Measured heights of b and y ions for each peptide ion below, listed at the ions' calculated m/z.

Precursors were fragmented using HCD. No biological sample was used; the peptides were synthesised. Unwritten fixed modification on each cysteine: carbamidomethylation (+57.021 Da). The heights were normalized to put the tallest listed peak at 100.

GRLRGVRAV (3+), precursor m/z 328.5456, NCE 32
(118.0863, 24) [y1]
(189.1234, 12) [y2]
(214.1299, 59) [b2]
(242.1611, 24) [b4^2]
(270.6719, 18) [b5^2]
(320.2061, 24) [b6^2]
(327.2139, 24) [b3]
(329.2114, 47) [y6^2]
(345.2245, 47) [y3]
(385.7534, 100) [y7^2]
(398.2567, 6) [b7^2]
(444.2929, 18) [y4]
(501.3144, 76) [y5]
(639.4049, 12) [b6]

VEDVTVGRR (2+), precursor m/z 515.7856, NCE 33
(175.1190, 64) [y1]
(229.1183, 25) [b2]
(294.6824, 10) [y5^2]
(344.1452, 39) [b3]
(344.2166, 100) [y6^2]
(388.2415, 8) [y3]
(401.7301, 40) [y7^2]
(466.2514, 20) [y8^2]
(487.3099, 11) [y4]
(588.3576, 20) [y5]
(687.4260, 8) [y6]
(802.4530, 18) [y7]
(856.4523, 13) [b8]
(931.4955, 6) [y8]

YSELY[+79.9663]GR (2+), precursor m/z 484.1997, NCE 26
(175.1190, 5) [y1]
(232.1404, 9) [y2]
(251.1026, 32) [b2]
(294.6307, 2) [y4^2]
(359.1520, 3) [y5^2]
(380.1452, 9) [b3]
(402.6680, 6) [y6^2]
(475.1701, 43) [y3]
(493.2293, 2) [b4]
(588.2542, 55) [y4]
(717.2968, 42) [y5]
(804.3287, 100) [y6]

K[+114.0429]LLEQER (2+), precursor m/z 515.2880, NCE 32
(175.1190, 9) [y1]
(304.1616, 5) [y2]
(356.2292, 11) [b2]
(432.2201, 12) [y3]
(469.3133, 9) [b3]
(561.2627, 29) [y4]
(598.3559, 2) [b4]
(674.3468, 100) [y5]
(787.4308, 31) [y6]

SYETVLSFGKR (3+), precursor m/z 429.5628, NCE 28
(175.1190, 12) [y1]
(251.1026, 31) [b2]
(254.1555, 3) [y4^2]
(297.6715, 12) [y5^2]
(303.2139, 2) [y2]
(354.2136, 30) [y6^2]
(360.2354, 21) [y3]
(380.1452, 3) [b3]
(403.7478, 22) [y7^2]
(454.2716, 41) [y8^2]
(481.1929, 2) [b4]
(507.3038, 29) [y4]
(518.7929, 73) [y9^2]
(594.3358, 100) [y5]
(600.3246, 10) [y10^2]
(707.4199, 83) [y6]
(806.4883, 23) [y7]
(907.5359, 6) [y8]